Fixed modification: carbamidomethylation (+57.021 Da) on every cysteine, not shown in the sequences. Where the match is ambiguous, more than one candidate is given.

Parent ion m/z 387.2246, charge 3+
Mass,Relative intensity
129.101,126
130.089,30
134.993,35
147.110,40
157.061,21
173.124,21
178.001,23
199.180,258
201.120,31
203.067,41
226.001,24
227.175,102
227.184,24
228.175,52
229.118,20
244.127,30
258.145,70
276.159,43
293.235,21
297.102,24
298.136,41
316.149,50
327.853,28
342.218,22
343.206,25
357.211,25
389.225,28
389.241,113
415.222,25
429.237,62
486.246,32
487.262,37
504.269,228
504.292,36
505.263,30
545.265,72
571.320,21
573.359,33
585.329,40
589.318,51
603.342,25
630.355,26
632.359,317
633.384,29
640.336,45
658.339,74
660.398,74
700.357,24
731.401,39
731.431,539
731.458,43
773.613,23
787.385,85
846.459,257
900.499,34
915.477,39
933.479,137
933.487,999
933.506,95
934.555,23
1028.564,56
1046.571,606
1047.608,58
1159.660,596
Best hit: LLSDVKDLEK
Confidence in the match: almost certain, 99%
PTMs: none
Share of listed intensity explained: 74%
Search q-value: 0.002
Source protein: Iron uptake system component EfeM (efeM, Q4ZR20)
Location: 148-157
Taxon: Pseudomonas syringae
Peaks accounted for: 129.101 y1-H2O | 130.089 y1-NH3 | 199.180 a2 | 203.067 int. SD | 227.175 b2 | 229.118 int. DL | 244.127 y4-NH3(2+) | 258.145 y2-H2O | 276.159 y2 | 316.149 int. LSD | 357.211 y6-H2O(2+) | 389.241 y3 | 415.222 y7-NH3(2+) | 429.237 b4 | 504.269 y4 | 632.359 y5 | 731.431 y6 | 846.459 y7 | 915.477 y8-H2O | 933.487 y8 | 1028.564 y9-H2O | 1046.571 y9 | 1159.660 precursor

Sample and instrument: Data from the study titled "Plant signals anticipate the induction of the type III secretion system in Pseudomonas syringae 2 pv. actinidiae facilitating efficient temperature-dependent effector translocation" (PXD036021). The sample material stems from Pseudomonas syringae. Secretome of Pseudomonas syringae pv. actinidiae biovar 3 was compared after 24 h in hrp-inducing minimal medium with or without kiwifruit or tomato leaf extract. The study asks how plant signals and temperature affect type III secretion and protein secretion. Digested with trypsin. MS/MS acquired on TripleTOF 5600.